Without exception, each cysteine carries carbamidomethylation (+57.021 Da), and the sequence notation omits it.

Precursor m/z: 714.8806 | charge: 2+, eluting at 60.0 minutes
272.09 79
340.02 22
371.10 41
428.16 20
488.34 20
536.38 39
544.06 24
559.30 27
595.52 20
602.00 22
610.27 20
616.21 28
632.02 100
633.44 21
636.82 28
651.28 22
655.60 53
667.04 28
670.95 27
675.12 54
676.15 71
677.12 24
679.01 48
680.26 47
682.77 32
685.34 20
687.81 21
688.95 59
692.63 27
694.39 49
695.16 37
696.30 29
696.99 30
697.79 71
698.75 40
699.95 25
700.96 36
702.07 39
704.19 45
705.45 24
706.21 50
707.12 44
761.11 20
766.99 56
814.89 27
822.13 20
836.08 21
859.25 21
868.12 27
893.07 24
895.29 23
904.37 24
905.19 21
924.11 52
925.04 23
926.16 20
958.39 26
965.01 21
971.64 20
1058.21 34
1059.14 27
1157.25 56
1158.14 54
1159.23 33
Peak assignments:
mz,ion
272.09,y2
371.10,y3
428.16,y4
859.25,y8
958.39,y9
536.38,y10²⁺
700.96,b6
1058.21,b10
1157.25,b11
340.02,b3-H2O
705.45,prec-H2O²⁺
1059.14,b10+i
Assignment: DIELVMTQAGVPR (prob. 0.99)
Matched intensity: 19%; Backbone bonds with an ion: 7 of 12; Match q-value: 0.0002

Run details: Protein digestion was performed with trypsin. The data were collected using CID fragmentation. Fragment masses are of low resolution, good to about 0.5 m/z.